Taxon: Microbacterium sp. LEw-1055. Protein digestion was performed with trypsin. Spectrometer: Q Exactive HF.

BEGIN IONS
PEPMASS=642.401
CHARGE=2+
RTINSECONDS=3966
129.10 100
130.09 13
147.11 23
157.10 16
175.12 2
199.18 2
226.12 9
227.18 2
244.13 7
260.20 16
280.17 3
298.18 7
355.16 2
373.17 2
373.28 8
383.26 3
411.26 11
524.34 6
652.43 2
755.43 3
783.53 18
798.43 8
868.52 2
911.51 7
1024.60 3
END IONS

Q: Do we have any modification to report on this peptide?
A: The answer is no.

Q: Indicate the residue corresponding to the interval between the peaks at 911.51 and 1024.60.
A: The gap is 113.09, which matches leucine or isoleucine (L/I), residue mass 113.08.

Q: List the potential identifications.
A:
1) GVTDKPSLIILK - 0.99

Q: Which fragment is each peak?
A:
129.10	a2
130.09	y1-NH3
147.11	y1
157.10	b2
199.18	internal LI-CO
227.18	internal LI
244.13	internal DK
260.20	y2
280.17	internal PSL-H2O
298.18	internal PSL
355.16	b4-H2O
373.17	b4
373.28	y3
383.26	y7-H2O²⁺
411.26	internal PSLI
524.34	internal PSLII
783.53	y7
798.43	b8
911.51	b9
1024.60	b10